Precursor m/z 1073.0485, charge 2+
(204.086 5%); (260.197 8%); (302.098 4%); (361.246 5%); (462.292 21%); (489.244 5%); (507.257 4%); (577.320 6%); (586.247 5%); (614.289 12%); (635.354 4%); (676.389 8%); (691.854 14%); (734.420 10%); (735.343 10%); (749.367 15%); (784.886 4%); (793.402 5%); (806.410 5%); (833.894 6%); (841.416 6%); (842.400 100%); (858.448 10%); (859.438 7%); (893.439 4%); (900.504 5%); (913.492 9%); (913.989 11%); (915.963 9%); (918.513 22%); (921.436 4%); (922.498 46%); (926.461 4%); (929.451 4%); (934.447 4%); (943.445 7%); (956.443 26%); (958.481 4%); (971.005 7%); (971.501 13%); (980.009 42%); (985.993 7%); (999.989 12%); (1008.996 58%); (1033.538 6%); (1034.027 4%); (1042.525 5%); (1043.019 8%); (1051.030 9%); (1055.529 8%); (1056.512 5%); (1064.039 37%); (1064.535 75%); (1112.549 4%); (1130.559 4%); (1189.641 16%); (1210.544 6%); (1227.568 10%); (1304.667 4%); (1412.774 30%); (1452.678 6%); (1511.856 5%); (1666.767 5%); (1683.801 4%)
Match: ADDANVVRDRDLEVDTTLK (probable)
Modifications: none
Formula: C88H149N27O35
Mass error: +5.4 ppm
Intensity explained: 68%
Bonds covered: 13 of 18
Protein: Collagen alpha-1(I) chain (COL1A1, P02452)
Taxon: Homo sapiens
Measured neutral mass: 2144.082 Da
Order not fixed by the main ion series: A1-D2, A4-V6, V7-R8, L12-E13
Marked peaks:
260.197  y2
302.098  b3
361.246  y3
462.292  y4
577.320  y5
586.247  b6
614.289  b11^2+
676.389  y6
784.886  b14^2+
833.894  b15-NH3^2+
841.416  b8
842.400  b15^2+
900.504  y8-H2O
913.492  y16-H2O^2+
913.989  y16-NH3^2+
918.513  y8
922.498  y16^2+
934.447  b17-H2O^2+
943.445  b17^2+
956.443  b9
971.005  y17-H2O^2+
971.501  y17-NH3^2+
980.009  y17^2+
999.989  b18^2+
1033.538  y9
1064.039  p-H2O^2+
1064.535  p-NH3^2+
1112.549  b10
1189.641  y10
1210.544  b11-NH3
1227.568  b11
1304.667  y11
1452.678  b13-NH3
1666.767  b15-NH3
1683.801  b15

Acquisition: The specimen is from Homo sapiens. Experimental condition: strain: primary adipose-derived stem cells; medium: StemPro E8 serum- and albumin-free medium; time: 24 h preconditioning; method: nanoUPLC C18 reversed phase, Q Exactive Plus, positive mode, label-free. The peptides result from digestion with trypsin. Fragmentation | HCD.